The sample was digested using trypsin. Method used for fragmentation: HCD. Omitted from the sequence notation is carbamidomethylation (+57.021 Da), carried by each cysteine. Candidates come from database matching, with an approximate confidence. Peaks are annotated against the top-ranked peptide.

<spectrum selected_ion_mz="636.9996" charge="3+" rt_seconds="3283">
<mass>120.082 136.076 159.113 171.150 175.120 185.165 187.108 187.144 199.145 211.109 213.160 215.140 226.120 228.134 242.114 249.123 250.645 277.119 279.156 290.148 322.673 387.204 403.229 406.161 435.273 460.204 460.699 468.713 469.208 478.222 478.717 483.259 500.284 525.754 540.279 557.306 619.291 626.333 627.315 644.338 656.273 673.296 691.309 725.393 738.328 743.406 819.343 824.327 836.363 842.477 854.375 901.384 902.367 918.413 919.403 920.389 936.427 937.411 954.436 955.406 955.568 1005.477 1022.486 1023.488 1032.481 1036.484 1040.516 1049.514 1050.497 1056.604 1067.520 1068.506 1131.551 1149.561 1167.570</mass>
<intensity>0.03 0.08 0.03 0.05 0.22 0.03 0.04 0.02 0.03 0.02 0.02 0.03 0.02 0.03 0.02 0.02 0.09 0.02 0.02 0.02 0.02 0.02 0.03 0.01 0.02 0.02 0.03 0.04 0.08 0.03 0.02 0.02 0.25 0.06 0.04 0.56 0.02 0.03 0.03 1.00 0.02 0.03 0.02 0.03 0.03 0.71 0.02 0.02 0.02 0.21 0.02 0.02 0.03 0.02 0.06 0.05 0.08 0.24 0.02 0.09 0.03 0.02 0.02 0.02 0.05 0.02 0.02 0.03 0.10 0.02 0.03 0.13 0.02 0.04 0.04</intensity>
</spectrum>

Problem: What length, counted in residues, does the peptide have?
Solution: It contains 18 residues.

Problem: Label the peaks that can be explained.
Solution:
- 175.120: y1
- 290.148: y2
- 403.229: y3
- 500.284: y4
- 250.645: y4^2+
- 557.306: y5
- 279.156: y5^2+
- 644.338: y6
- 322.673: y6^2+
- 743.406: y7
- 842.477: y8
- 955.568: y9
- 1056.604: y10
- 228.134: b2
- 954.436: b9
- 1067.520: b10
- 483.259: y4-NH3
- 540.279: y5-NH3
- 626.333: y6-H2O
- 627.315: y6-NH3
- 725.393: y7-H2O
- 211.109: b2-NH3
- 673.296: b7-NH3
- 836.363: b8-NH3
- 936.427: b9-H2O
- 937.411: b9-NH3
- 1049.514: b10-H2O
- 1050.497: b10-NH3
- 1149.561: b11-NH3
- 159.113: internal-VS-CO
- 171.150: internal-VV-CO
- 185.165: internal-LV-CO
- 187.108: internal-VS
- 187.144: internal-TL-CO
- 199.145: internal-VV
- 213.160: internal-LV
- 215.140: internal-TL
- 242.114: internal-SGP
- 120.082: imm F
- 136.076: imm Y

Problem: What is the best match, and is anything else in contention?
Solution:
1. LNGFGNSYTLVVSGPLDR (prob. 0.99)

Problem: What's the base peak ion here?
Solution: You are looking at y6 at m/z 644.338, which corresponds to the last 6 residues (SGPLDR), charge 1+.

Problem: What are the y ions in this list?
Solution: y1, y2, y3, y4, y5, y6, y7, y8, y9 and y10.

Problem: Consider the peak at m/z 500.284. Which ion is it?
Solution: The peak at m/z 500.284 is the ion y4, which here means the last 4 residues (PLDR), charge 1+.

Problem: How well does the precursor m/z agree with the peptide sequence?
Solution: The m/z should be 636.9987 in theory, so the error is +1.5 ppm.